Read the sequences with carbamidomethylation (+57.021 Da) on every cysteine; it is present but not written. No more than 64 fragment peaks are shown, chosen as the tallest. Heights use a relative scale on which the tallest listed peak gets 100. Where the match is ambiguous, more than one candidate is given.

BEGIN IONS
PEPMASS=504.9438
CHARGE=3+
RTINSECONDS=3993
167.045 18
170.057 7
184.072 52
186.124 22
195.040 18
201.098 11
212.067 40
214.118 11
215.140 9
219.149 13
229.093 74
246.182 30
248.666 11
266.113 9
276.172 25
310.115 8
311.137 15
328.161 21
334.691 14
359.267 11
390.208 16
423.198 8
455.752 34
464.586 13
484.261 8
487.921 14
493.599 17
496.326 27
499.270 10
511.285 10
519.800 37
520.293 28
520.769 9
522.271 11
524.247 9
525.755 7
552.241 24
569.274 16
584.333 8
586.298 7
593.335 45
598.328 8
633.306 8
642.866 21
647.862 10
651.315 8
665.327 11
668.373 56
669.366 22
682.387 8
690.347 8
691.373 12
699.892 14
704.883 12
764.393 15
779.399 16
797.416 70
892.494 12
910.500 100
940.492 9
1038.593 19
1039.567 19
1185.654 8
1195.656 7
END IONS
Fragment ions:
| m/z | ion |
|---|---|
| 246.18 | y2 |
| 359.27 | y3 |
| 496.33 | y4 |
| 248.67 | y4++ |
| 668.37 | y6 |
| 334.69 | y6++ |
| 797.42 | y7 |
| 910.50 | y8 |
| 455.75 | y8++ |
| 1038.59 | y9 |
| 519.80 | y9++ |
| 1185.65 | y10 |
| 593.34 | y10++ |
| 642.87 | y11++ |
| 699.89 | y12++ |
| 229.09 | b2 |
| 328.16 | b3 |
| 779.40 | y7-H2O |
| 390.21 | y7-H2O++ |
| 892.49 | y8-H2O |
| 511.29 | y9-NH3++ |
| 584.33 | y10-H2O++ |
| 691.37 | y12-NH3++ |
| 212.07 | b2-NH3 |
| 311.14 | b3-NH3 |
| 586.30 | b5-NH3 |
| 569.27 | b10-NH3++ |
| 201.10 | a2 |
| 499.27 | prec-NH3+++ |
| 186.12 | NV-CO internal |
| 214.12 | NV internal |
| 276.17 | FK internal |
| 310.12 | GDH internal |
| 423.20 | GDHL internal |
Interpretation: NNVFKLEGDHLVK (prob. 99%)
Mods: none
Chemical formula: C68H109N19O20
Theoretical neutral mass: 1511.8096 Da
Intensity explained: 67%
Bond coverage: 10 of 12
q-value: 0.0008
Protein's organism: Ramazzottius varieornatus
Observed mass: 1511.810 Da
Peptide ends: one end was not made by the enzyme

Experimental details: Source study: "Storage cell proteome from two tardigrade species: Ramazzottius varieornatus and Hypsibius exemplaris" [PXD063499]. The study's record names Ramazzottius varieornatus and Hypsibius exemplaris. The sample: material: storage cells; treatment: starved 48 h. Proteins were subjected to digestion with trypsin. Recorded with HCD fragmentation (instrument: Orbitrap Exploris 480).